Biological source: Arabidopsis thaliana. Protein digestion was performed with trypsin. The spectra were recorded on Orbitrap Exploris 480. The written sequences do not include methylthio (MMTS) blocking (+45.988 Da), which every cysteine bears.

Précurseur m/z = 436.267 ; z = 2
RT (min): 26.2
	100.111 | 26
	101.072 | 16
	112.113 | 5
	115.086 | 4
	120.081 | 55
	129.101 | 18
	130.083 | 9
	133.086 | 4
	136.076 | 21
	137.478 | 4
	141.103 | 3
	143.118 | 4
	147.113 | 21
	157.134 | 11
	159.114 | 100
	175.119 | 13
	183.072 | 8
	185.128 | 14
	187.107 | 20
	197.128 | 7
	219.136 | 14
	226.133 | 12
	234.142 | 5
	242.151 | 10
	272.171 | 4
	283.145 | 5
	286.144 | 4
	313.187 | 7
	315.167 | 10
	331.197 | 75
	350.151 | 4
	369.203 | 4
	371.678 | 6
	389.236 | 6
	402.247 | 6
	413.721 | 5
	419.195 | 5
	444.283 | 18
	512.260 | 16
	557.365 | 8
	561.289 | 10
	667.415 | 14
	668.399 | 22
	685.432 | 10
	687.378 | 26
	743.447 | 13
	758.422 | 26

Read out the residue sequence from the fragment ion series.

The neutral mass of the precursor (m/z 436.267, 2+) is 870.519 Da.

Stepping through the y ions from the C-terminus, beginning from water plus a proton (19.018):
y1 147.113: +128.095 = K
y2 234.142: +87.029 = S
y3 331.197: +97.055 = P
y4 444.283: +113.086 = L/I
y5 557.365: +113.082 = L/I
y6 685.432: +128.067 = Q
The whole peptide (MH+) lies 186.09 above the last y ion, matching a gap (could be W, or S + V, in either order)

b ladder (N-terminus first), start = proton (1.007):
b2 187.107: +186.100 = a gap (could be S + V, in either order)
b3 315.167: +128.060 = Q

Partial sequence: <gap 186.100>QLLPSK. Any L could be I.

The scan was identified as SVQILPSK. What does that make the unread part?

- SV: calculated 186.100, observed 186.100
Whole peptide: calculated 870.517 Da, measured 870.519.

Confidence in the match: confident
What each peak is: {"147.113": "y(1)", "234.142": "y(2)", "331.197": "y(3)", "444.283": "y(4)", "557.365": "y(5)", "685.432": "y(6)", "187.107": "b(2)", "315.167": "b(3)", "129.101": "y(1)-18", "313.187": "y(3)-18", "667.415": "y(6)-18", "668.399": "y(6)-17", "159.114": "a(2)", "242.151": "QI internal", "101.072": "immonium Q"}